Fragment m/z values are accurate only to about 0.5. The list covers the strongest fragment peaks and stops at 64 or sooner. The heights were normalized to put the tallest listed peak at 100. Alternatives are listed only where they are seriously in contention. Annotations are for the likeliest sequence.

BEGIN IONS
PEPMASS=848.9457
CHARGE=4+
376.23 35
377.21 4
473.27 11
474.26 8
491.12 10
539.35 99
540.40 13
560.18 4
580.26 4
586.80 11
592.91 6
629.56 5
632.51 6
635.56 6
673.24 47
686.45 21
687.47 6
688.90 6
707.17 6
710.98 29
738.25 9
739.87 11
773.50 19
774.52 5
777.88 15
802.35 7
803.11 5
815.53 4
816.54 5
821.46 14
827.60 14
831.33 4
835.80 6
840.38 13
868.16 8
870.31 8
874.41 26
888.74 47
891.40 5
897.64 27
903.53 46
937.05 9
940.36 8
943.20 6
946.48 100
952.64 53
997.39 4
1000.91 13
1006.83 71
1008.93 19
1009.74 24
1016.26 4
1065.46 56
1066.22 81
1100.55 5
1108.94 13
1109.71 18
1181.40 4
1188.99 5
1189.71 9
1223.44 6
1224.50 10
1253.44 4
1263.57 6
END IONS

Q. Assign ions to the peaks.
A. y1 +K(tmt) = 376.23 | y2 +Y = 539.35 | y3 +F = 686.45 | y4 +S = 773.50 | y8 = 1263.57 | y8++ = 632.51 | y9++ +L = 688.90 | b2 +(tmt)-NE = 473.27 | b3 +S = 560.18 | b6 +GVV = 815.53 | b10++ = 738.25 | b13++ +ETA = 888.74 | b14++ +Q = 952.64 | b15++ +L = 1008.93 | b16++ +L = 1065.46 | b19++ +SC(cam)Q = 1253.44 | y1 13C = 377.21 | y2 13C = 540.40 | y3 13C = 687.47 | y4 13C = 774.52

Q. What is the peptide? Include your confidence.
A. {"(tmt)-NESGVVNTSK(tmt)ETAQLLSC(cam)QDSFYK(tmt)": "99%"}

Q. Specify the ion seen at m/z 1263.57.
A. The peak at m/z 1263.57 is assigned to y8, which represents the last 8 residues (SCQDSFYK), charge 1+.

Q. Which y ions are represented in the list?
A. y1, y2, y3, y4, y8 and y9.

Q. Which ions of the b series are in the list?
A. b2, b3, b6, b10, b13, b14, b15, b16 and b19.

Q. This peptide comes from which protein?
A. Protein transport protein SEC24 (SEC24, P40482), residues 461 to 484.